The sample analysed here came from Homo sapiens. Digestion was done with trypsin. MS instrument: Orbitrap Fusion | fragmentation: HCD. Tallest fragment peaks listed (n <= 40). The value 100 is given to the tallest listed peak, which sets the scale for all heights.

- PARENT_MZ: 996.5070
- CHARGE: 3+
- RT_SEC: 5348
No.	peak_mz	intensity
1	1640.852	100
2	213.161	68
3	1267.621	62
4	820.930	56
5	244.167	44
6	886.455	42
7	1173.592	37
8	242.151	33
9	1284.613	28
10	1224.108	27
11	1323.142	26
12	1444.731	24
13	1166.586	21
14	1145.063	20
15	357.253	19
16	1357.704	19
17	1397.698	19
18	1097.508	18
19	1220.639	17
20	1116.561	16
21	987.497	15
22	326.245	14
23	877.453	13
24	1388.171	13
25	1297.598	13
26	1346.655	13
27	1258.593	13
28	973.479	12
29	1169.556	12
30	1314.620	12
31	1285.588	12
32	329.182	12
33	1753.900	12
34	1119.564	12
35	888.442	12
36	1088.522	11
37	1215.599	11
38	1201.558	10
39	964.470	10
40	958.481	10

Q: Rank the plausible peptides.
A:
1) LVIQSTGGGEEYLPVSHTC[Carbamidomethyl]FNLLDLPK (confidence 90%)

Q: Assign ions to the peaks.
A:
* 1640.85 = y14+
* 213.16 = b2+
* 1267.62 = y23++
* 820.93 = y14++
* 244.17 = y2+
* 1173.59 = y21++
* 242.15 = int. IQ
* 1224.11 = y22++
* 1323.14 = y24-NH3++
* 1444.73 = b14+
* 1145.06 = y20++
* 357.25 = y3+
* 1357.70 = y11+
* 1220.64 = y10+
* 1116.56 = y19++
* 326.25 = b3+
* 877.45 = y15++
* 1388.17 = y25++
* 1258.59 = y23-H2O++
* 329.18 = int. IQS
* 1753.90 = y15+
* 1088.52 = b20++
* 1215.60 = y22-NH3++

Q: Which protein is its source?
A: Probable E3 ubiquitin-protein ligase HERC4 (HERC4, Q5GLZ8), residues 1007 to 1033.

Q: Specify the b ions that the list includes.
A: b2, b3, b14 and b20.